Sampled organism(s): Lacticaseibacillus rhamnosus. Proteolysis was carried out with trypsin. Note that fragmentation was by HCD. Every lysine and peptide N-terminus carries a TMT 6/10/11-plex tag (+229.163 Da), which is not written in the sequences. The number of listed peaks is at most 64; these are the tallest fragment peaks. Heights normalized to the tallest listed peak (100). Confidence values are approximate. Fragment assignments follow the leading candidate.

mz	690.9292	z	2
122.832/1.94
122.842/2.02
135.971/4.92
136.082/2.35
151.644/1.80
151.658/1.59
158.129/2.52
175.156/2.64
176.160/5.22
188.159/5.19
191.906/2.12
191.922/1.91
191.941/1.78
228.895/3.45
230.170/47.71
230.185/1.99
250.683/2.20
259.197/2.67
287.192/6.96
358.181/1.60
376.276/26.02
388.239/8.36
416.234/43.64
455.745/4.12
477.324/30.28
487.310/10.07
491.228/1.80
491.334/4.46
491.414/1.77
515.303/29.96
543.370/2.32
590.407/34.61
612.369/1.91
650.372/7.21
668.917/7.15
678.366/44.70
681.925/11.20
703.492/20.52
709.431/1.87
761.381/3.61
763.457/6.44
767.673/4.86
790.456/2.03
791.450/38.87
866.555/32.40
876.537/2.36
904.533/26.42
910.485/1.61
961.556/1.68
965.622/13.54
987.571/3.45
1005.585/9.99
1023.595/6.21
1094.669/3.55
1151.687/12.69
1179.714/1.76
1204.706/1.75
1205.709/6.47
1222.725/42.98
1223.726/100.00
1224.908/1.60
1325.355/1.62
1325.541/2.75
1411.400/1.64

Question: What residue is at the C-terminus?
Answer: Residue: lysine (K).

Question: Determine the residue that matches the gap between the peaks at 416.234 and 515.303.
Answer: The gap comes to 99.069. The residue that fits is valine (V), residue mass 99.068.

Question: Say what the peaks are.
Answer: y1 at 376.276, y2 at 477.324, y3 at 590.407, y4 at 703.492, y5 at 866.555, y6 at 965.622, y7 at 1094.669, b1 at 287.192, b2 at 416.234, b3 at 515.303, b4 at 678.366, b5 at 791.450, b6 at 904.533, b7 at 1005.585, b7-H2O at 987.571, a1 at 259.197, a2 at 388.239, a3 at 487.310, a4 at 650.372, a5 at 763.457, a6 at 876.537, precursor-H2O++ at 681.925, intact tag at 230.170

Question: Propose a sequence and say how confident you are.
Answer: GEVYILTK [99%]

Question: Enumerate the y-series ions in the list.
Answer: y1, y2, y3, y4, y5, y6 and y7.

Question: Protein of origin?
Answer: Elongation factor Tu (tuf, A0A0D6UBJ9), residues 309 to 316; it is shared, with other genes numbering 1.

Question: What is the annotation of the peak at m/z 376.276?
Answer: m/z 376.276 is identified as y1, representing the last residue (K), charge 1+.

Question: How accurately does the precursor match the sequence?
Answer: Calc. m/z 690.9288, error +0.6 ppm.